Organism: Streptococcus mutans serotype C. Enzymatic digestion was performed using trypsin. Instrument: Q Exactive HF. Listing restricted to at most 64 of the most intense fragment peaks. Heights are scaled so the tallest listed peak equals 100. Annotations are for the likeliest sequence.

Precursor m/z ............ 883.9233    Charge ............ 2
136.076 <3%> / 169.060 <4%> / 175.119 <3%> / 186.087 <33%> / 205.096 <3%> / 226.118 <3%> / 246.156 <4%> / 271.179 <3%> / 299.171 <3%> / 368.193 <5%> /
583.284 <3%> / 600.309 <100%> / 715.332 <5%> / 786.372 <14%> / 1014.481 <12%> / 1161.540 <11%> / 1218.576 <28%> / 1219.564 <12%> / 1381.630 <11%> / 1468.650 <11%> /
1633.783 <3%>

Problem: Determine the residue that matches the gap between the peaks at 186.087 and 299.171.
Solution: The gap amounts to 113.084; the matching residue is leucine or isoleucine (L/I) at residue mass 113.084.

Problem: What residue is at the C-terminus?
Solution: Arginine (R)

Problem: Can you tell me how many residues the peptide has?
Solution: Length: 16 residues.

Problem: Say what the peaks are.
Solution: y1 at 175.119, y2 at 246.156, y5 at 600.309, y6 at 715.332, y7 at 786.372, y9 at 1014.481, y10 at 1161.540, y11 at 1218.576, y12 at 1381.630, y13 at 1468.650, b2 at 186.087, b3 at 299.171, y5-NH3 at 583.284, b2-NH3 at 169.060, b4-H2O at 368.193, a3 at 271.179, internal GF at 205.096, internal PQ at 226.118, imm Y at 136.076

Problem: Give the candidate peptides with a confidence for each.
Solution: ANISYGFEVADPQEAR (0.99)

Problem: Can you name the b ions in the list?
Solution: b2 and b3.